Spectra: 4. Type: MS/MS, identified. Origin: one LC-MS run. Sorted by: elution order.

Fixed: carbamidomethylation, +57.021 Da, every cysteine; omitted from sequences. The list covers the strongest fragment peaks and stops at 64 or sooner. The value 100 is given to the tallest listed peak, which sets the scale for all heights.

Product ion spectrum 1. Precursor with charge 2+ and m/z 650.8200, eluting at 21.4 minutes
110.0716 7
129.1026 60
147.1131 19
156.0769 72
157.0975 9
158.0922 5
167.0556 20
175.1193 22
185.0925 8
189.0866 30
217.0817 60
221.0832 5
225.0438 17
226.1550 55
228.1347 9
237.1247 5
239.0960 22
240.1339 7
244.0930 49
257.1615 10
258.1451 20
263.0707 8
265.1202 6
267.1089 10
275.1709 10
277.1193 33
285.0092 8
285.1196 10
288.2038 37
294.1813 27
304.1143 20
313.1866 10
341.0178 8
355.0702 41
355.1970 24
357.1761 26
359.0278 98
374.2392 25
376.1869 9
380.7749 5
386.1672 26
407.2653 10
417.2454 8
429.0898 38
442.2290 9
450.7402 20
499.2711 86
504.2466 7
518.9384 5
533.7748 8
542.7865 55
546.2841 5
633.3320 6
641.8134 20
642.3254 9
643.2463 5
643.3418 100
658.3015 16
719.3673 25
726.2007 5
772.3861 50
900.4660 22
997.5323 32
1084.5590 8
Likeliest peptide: SESPKEPEQ(+0.98)LR - very strong
Elemental formula: C54H89N15O22 | Residues the ladder does not order: S1-E2
Peak annotations:
ion	m/z
y1	175.1193
y2	288.2038
y3	417.2454
y4	546.2841
y5	643.3418
y6	772.3861
y7++	450.7402
y8	997.5323
y8++	499.2711
y9	1084.5590
y9++	542.7865
b2	217.0817
b3	304.1143
b6	658.3015
y1-NH3	158.0922
y7-NH3++	442.2290
y9-H2O++	533.7748
a2	189.0866
precursor-H2O++	641.8134
int(SP-CO)	157.0975
int(SP)	185.0925
int(PK)	226.1550
int(KE-H2O)	240.1339
int(KE)	258.1451
int(SPK)	313.1866
int(PKE)	355.1970

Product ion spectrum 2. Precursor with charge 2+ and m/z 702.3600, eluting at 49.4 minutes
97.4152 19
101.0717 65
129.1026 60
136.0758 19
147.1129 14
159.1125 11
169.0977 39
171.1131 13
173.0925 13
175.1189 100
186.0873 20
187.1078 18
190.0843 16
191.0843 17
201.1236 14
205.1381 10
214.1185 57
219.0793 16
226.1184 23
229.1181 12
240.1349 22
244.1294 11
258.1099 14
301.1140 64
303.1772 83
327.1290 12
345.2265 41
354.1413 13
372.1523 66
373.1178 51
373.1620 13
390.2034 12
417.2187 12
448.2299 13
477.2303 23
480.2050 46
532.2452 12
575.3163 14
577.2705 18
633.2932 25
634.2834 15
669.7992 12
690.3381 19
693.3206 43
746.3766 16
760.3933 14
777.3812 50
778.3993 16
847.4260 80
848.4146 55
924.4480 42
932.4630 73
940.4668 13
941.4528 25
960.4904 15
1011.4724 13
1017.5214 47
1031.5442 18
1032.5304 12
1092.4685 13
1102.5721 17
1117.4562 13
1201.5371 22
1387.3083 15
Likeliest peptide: VSAQ(+0.98)GITLTDNQR - very strong
Elemental formula: C57H98N18O23 | Residues the ladder does not order: V1-S2, A3-Q4, G5-I6
Peak annotations:
ion	m/z
y1	175.1189
y2	303.1772
y3	417.2187
y4	532.2452
y5	633.2932
y6	746.3766
y7	847.4260
y9	1017.5214
b2	187.1078
b2-H2O	169.0977
b3-H2O	240.1349
a2	159.1125
int(AQ(+0.98)G)	258.1099
immonium Q	101.0717

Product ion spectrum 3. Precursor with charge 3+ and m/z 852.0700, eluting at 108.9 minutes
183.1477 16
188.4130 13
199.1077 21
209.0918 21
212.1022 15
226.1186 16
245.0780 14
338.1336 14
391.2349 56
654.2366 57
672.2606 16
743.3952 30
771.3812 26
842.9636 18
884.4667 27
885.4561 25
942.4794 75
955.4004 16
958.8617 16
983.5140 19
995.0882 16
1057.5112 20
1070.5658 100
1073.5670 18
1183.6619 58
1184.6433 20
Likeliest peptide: EPEDNSPNTCQVISVIQDHPFK - strong
Elemental formula: C109H168N30O39S | Residues the ladder does not order: E1-V12, S14-V15, Q17-H19, P20-K22
Peak annotations:
ion	m/z
y3	391.2349
y6	771.3812
y7	884.4667
y9	1070.5658
y10	1183.6619
b2-H2O	209.0918
b3-H2O	338.1336
b6-H2O	654.2366
a2	199.1077
int(PN)	212.1022
int(ED)	245.0780

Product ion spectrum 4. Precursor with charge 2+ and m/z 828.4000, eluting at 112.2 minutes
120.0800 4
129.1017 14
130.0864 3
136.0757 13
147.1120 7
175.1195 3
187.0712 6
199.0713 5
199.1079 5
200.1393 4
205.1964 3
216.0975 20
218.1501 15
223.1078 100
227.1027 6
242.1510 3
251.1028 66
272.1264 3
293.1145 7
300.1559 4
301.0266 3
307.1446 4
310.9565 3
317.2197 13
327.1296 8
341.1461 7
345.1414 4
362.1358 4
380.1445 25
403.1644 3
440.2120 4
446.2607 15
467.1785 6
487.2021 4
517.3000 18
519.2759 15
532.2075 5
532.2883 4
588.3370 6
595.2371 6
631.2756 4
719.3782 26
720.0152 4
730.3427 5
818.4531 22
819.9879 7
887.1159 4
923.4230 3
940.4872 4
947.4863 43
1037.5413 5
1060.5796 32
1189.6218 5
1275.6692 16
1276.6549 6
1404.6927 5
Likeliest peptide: SYESQIEVMAAEVAK picked at isotope +1 - strong
Elemental formula: C71H115N17O26S | Residues the ladder does not order: S1-Y2
Peak annotations:
ion	m/z
y1	147.1120
y2	218.1501
y3	317.2197
y4	446.2607
y5	517.3000
y6	588.3370
y7	719.3782
y8	818.4531
y9	947.4863
y10	1060.5796
y12	1275.6692
y13	1404.6927
b2	251.1028
b3	380.1445
b4	467.1785
b5	595.2371
y1-H2O	129.1017
y1-NH3	130.0864
y2-H2O	200.1393
b3-H2O	362.1358
a2	223.1078
int(SQ)	216.0975
int(QI)	242.1510
int(AAE)	272.1264
int(YE)	293.1145
int(AEV)	300.1559
int(ESQ-H2O)	327.1296
int(ESQ)	345.1414
int(MAAE)	403.1644
immonium Y	136.0757

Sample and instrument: Sampled organism(s): Homo sapiens. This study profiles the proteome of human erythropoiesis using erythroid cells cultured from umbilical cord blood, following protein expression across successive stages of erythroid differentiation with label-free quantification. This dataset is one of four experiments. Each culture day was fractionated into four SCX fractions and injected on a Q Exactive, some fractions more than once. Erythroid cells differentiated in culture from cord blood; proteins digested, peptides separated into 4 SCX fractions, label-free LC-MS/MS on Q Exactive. Sample details: material: erythroid cells differentiated from umbilical cord blood; fraction: SCX fraction 2; method: label-free, Q Exactive. The peptides result from digestion with trypsin. Ions fragmented via HCD.